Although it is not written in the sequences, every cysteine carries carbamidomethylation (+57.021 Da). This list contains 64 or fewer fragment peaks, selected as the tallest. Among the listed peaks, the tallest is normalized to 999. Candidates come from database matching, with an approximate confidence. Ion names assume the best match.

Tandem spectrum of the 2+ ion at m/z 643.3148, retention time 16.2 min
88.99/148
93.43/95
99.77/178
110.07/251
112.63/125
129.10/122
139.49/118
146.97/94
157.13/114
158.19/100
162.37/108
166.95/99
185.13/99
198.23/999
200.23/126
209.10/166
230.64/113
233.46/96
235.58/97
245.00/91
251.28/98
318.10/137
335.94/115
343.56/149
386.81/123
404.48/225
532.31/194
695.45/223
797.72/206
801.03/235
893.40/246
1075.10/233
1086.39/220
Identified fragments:
  110.07 imm H
  129.10 y_1-H2O
  157.13 a_2
  185.13 b_2
  893.40 y_8
Rank 1: AIAHAEAEQM(ox)AK 60%

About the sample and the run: Sample origin: Schistosoma mansoni. Recorded for this sample: material: esophageal fragment; time: adult, 45 days after mouse infection. Enzyme used for proteolysis: trypsin.